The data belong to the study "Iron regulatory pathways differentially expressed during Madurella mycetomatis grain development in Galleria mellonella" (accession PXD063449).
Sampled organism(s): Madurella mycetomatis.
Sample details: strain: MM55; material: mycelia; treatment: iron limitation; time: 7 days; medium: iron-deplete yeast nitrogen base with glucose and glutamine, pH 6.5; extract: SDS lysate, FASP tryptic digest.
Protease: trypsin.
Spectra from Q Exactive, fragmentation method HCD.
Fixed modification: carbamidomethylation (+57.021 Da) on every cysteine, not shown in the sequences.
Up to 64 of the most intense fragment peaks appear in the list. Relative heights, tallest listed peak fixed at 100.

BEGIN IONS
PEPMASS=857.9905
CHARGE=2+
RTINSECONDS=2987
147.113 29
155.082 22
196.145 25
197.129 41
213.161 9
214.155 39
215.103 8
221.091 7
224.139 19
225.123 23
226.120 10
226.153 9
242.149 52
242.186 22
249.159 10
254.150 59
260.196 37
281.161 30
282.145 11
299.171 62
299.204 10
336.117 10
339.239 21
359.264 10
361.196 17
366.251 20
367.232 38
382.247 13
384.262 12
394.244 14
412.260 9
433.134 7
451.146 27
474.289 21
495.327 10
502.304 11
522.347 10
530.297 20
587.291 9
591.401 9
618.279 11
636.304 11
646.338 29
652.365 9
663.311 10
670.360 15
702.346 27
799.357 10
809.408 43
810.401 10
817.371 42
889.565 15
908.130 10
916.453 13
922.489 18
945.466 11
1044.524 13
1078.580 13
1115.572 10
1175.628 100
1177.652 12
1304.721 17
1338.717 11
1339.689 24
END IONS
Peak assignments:
1175.628	y11
299.171	b3
254.150	PGV internal
242.149	b2
809.408	y7
214.155	a2
367.232	PGVI internal
260.196	y2
281.161	b3-H2O
646.338	y6
147.113	y1
451.146	YGDD internal
1339.689	b13-NH3
225.123	b2-NH3
155.082	PG internal
242.186	y2-H2O
474.289	y4
339.239	LKP internal
530.297	PGVIY internal
224.139	b2-H2O
922.489	y8
394.244	b4-H2O
1078.580	y10
382.247	KPGV internal
384.262	a4
1338.717	b13-H2O
282.145	b3-NH3
336.117	YGD internal
359.264	y3
652.365	y12++
412.260	b4
213.161	VI internal
226.153	KP internal
215.103	DV internal
221.091	YG internal
Interpretation: QLGLKPGVIYGDDVLK
Probability correct: 99%
Mods: none
Chemical formula: C79H131N19O23
Calculated monoisotopic mass: 1713.9665 Da
Explained intensity: 67%
Cleavages seen: 12 of 15
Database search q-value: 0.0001
From protein: Fructose-bisphosphate aldolase (MMYC01_201349, G0Z837)
Organism: Madurella mycetomatis